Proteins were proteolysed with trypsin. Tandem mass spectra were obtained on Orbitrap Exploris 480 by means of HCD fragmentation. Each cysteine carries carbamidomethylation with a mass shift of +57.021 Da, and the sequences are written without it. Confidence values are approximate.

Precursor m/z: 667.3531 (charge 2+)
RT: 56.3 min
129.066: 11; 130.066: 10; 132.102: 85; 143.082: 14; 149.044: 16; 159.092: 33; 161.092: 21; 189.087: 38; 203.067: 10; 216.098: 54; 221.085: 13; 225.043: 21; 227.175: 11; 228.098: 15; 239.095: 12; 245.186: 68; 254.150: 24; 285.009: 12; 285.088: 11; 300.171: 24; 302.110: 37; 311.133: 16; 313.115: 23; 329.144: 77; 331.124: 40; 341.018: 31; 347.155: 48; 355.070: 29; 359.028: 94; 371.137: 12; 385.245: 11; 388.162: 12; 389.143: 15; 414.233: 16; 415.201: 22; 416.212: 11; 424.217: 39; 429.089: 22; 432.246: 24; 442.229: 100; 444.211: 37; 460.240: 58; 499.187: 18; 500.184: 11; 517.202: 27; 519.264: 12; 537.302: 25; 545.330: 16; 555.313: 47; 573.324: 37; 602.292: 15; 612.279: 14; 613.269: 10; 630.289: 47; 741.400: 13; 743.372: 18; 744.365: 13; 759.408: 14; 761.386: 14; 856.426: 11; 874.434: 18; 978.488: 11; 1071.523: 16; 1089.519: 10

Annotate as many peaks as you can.
b5-H2O at 442.229; y1 at 132.102; b4-H2O at 329.144; y2 at 245.186; b5 at 460.240; internal SQ at 216.098; b4 at 347.155; b6-H2O at 555.313; internal DSQ at 331.124; b2 at 189.087; internal DSQL at 444.211; b6 at 573.324; Imm-W at 159.092; internal WDSQ at 517.202; a5 at 432.246; internal IW at 300.171; internal DSQ-H2O at 313.115; a2 at 161.092; b8 at 874.434; y6-H2O at 743.372; a6 at 545.330; internal WDS at 389.143; b3-H2O at 228.098; b7 at 759.408; y6 at 761.386; internal WDS-H2O at 371.137; internal GTII at 385.245; b8-H2O at 856.426; y2-H2O at 227.175; internal DS at 203.067; b10 at 1089.519

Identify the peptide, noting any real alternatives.
STGTIIWDSQLL
Confidence in the match: secure

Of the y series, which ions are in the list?
y1, y2 and y6.